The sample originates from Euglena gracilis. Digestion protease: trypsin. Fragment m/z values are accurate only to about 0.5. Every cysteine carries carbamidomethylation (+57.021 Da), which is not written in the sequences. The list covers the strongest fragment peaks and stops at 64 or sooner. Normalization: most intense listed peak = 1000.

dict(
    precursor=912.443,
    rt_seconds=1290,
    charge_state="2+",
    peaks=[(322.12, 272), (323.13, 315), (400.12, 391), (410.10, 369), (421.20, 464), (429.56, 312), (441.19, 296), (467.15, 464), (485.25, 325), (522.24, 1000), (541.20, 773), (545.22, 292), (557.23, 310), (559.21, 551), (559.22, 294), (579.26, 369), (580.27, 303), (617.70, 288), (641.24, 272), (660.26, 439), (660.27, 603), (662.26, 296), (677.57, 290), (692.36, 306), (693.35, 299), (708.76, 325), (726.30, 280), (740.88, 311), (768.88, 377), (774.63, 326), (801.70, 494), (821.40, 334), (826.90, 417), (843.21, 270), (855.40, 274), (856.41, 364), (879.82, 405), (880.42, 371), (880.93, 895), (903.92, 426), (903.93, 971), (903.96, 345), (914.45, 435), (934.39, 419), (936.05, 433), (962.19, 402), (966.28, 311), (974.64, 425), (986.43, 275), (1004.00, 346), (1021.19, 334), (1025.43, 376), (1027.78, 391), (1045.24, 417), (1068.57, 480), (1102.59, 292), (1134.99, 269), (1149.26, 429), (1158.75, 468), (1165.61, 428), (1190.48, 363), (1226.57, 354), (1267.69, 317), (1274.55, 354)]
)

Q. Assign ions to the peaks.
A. y2 (322.12) | y3 (421.20) | y4 (522.24) | y5 (579.26) | y6 (692.36) | y7 (821.40) | y13 2+ (768.88) | y15 2+ (855.40) | b6 (559.21) | b7 (660.27) | b6-H2O (541.20) | b9-NH3 (986.43)

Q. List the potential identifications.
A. DGDGTITTK[+114.0429]ELGTVM[+15.9949]R - 0.99

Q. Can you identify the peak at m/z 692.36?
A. Ion y6 is the peak at m/z 692.36: the last 6 residues (LGTVMR), charge 1+.

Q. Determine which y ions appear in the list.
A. y2, y3, y4, y5, y6, y7, y13 and y15.